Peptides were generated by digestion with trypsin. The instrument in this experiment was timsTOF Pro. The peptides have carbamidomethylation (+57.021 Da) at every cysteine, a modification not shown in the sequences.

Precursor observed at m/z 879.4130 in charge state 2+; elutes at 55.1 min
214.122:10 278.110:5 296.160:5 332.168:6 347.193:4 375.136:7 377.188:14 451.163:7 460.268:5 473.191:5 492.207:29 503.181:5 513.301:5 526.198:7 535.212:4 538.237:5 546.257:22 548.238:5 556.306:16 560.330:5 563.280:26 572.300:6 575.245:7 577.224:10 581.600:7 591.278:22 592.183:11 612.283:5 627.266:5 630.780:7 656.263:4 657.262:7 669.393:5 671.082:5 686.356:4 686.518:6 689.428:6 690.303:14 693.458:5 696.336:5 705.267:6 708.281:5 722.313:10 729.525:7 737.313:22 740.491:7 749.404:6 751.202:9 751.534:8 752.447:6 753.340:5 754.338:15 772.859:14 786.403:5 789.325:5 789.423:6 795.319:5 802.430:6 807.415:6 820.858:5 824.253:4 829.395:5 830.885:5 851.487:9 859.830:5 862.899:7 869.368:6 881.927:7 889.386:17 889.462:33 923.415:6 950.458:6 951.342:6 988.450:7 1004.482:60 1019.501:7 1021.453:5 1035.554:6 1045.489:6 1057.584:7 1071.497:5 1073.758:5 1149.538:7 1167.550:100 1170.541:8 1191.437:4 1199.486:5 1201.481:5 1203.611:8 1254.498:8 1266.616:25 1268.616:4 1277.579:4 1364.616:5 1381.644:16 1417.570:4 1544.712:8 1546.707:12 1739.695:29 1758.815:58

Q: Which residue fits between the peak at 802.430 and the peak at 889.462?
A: The residue mass of serine (S) is 87.032, which matches the gap of 87.032.

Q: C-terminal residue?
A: K, that is, lysine.

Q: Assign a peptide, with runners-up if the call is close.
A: VNYDVYDSNEVLEAK (99%)

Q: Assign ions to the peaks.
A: 1167.550 y10; 1004.482 y9; 889.462 y8; 492.207 b4; 563.280 a5; 1266.616 y11; 591.278 b5; 737.313 b6-NH3; 1381.644 y12; 754.338 b6; 772.859 y13++; 214.122 b2; 1544.712 y13; 1149.538 y10-H2O; 802.430 y7; 869.368 b7; 1364.616 y12-NH3; 1199.486 b10; 347.193 y3

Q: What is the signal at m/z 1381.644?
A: The ion y12 accounts for m/z 1381.644: the last 12 residues (DVYDSNEVLEAK), charge 1+.

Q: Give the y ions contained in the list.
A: y3, y7, y8, y9, y10, y11, y12 and y13.

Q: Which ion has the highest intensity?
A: The ion y10 accounts for m/z 1167.550: the last 10 residues (YDSNEVLEAK), charge 1+.